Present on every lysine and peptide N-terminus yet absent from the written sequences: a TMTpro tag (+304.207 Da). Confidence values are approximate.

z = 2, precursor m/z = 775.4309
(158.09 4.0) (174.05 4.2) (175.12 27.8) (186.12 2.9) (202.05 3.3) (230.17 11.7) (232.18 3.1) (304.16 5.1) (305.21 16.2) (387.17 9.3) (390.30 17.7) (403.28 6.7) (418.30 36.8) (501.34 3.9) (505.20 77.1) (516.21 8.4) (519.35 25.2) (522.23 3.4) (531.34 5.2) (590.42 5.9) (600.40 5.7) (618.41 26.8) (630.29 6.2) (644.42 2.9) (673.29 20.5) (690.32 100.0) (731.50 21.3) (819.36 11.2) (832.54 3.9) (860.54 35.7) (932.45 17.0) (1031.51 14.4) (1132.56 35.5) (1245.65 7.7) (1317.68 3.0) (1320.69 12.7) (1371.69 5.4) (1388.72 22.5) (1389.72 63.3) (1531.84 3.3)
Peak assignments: 175.12 is y1 | 304.16 is y2 | 522.23 is y3 | 690.32 is y5 | 819.36 is y6 | 932.45 is y7 | 1031.51 is y8 | 1132.56 is y9 | 418.30 is b1 | 519.35 is b2 | 618.41 is b3 | 731.50 is b4 | 860.54 is b5 | 158.09 is y1-NH3 | 505.20 is y3-NH3 | 673.29 is y5-NH3 | 501.34 is b2-H2O | 600.40 is b3-H2O | 390.30 is a1 | 590.42 is a3 | 832.54 is a5 | 387.17 is int. PAW[Dioxidation] | 516.21 is int. EPAW[Dioxidation] | 305.21 is tag ion
Matches:
1. LTVIEPAW[Dioxidation]ER [good, 90%]
Mass error: -0.0 ppm
Explained intensity: 76%
Backbone bonds with an ion: 8 of 9
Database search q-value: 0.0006
Protein match: Titin (Ttn, A2ASS6)
Location: 9628-9637
Protein's organism: Mus musculus
Observed mass: 1548.847 Da

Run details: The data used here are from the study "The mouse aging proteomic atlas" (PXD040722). Species of origin: Mus musculus. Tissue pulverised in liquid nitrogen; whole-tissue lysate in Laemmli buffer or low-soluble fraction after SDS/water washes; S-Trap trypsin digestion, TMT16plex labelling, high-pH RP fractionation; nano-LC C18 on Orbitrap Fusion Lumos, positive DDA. Conditions of this sample: strain: C57BL/6J; genotype: wild type; mixed in run: ages 6, 15, 24 and 30 months. The protein sample was treated with trypsin for digestion. The mass spectrometer was Orbitrap Fusion Lumos.